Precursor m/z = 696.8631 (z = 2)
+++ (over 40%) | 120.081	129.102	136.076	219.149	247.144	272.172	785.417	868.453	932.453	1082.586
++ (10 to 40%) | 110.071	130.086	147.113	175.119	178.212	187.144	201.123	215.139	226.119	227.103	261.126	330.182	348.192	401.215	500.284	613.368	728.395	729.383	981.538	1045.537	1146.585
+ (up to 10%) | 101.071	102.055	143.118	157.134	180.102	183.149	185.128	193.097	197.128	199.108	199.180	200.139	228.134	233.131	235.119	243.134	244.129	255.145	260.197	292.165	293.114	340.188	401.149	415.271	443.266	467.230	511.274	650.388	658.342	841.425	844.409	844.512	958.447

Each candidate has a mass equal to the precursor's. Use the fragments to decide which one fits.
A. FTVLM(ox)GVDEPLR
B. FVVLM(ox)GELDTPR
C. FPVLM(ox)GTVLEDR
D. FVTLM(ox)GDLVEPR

Choice D (FVTLM(ox)GDLVEPR).

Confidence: very high
Peaks accounted for:
120.081 imm F
785.417 y7
272.172 y2
219.149 a2
868.453 y8-CH4SO
932.453 y8
1082.586 y10-CH4SO
247.144 b2
187.144 internal TL-CO
1146.585 y10
613.368 y5
330.182 b3-H2O
348.192 b3
1045.537 y9
981.538 y9-CH4SO
215.139 internal TL
500.284 y4
401.215 y3
175.119 y1
728.395 y6
201.123 internal VT
261.126 internal LM(ox)
227.103 internal EP
102.055 imm E
443.266 b4-H2O
255.145 y2-NH3
233.131 internal LM(ox)-CO
199.108 internal EP-CO
197.128 internal TL-H2O